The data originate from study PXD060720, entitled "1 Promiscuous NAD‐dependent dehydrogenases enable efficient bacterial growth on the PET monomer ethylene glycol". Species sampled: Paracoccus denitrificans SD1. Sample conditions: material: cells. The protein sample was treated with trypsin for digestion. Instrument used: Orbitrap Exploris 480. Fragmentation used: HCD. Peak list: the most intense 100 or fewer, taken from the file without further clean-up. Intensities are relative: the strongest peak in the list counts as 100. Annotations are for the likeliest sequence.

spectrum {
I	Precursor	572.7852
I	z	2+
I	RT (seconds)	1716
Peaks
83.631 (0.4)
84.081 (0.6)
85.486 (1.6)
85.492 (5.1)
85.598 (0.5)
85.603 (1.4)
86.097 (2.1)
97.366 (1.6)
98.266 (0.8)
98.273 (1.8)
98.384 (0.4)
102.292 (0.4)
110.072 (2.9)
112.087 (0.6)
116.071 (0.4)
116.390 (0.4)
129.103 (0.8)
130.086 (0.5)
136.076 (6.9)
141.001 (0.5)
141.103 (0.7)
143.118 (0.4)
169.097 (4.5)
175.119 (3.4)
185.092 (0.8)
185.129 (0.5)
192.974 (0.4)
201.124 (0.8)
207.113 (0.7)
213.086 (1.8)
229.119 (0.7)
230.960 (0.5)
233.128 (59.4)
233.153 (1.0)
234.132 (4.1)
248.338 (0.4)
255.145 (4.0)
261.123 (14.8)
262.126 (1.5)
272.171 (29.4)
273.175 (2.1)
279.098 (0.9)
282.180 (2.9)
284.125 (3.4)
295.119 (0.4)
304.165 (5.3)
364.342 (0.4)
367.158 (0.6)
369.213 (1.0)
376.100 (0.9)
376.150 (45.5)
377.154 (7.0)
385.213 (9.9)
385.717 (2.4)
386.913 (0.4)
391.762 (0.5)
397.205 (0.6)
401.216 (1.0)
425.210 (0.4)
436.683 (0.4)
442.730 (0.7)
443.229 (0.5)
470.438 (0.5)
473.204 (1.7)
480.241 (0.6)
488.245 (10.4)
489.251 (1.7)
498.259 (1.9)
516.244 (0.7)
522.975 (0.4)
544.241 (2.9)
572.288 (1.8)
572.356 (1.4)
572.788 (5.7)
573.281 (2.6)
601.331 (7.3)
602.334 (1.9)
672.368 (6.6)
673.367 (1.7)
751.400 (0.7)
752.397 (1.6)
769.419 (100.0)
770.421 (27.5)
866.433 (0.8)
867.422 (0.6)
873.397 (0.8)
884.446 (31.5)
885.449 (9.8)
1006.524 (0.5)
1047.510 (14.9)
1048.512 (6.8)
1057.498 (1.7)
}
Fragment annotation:
  769.419 y7
  233.128 a2
  376.150 b3
  884.446 y8
  272.171 y2
  770.421 y7 13C
  1047.510 y9
  261.123 b2
  488.245 y4
  385.213 y7^2
  885.449 y8 13C
  601.331 y5
  377.154 b3 13C
  136.076 imm(Y)
  1048.512 y9 13C
  672.368 y6
  572.788 p^2
  169.097 int(PA)
  234.132 a2 13C
  255.145 y2-NH3
  284.125 int(DPA)
  175.119 y1
  282.180 int(PAI)
  544.241 b5
  385.717 y7^2 13C
  86.097 imm(L/I)
  273.175 y2 13C
  602.334 y5 13C
  498.259 int(PAISE)
  213.086 int(DP)
  673.367 y6 13C
  473.204 b4
  489.251 y4 13C
  752.397 y7-NH3
  262.126 b2 13C
  369.213 int(PAIS)
  401.216 y3
  279.098 int(YD)
  866.433 y8-H2O
  201.124 int(IS)
  185.092 int(DP-CO)
  873.397 b8
  516.244 a5
  141.103 int(PA-CO)
  442.730 y8^2
  112.087 imm(R-NH3)
  397.205 int(DPAI)
  867.422 y8-NH3
  443.229 y8^2 13C
  185.129 int(AI)
Peptide matches:
  PYDPAISEPR, 99%
Chemical formula: C51H77N13O17
Theoretical neutral mass: 1143.5560 Da
Matched intensity: 91%
Bond coverage: 9 of 9
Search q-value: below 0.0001
Source protein: Leucine--tRNA ligase (leuS, A1B5Q5)
Residues: 2-11
Organism: Paracoccus denitrificans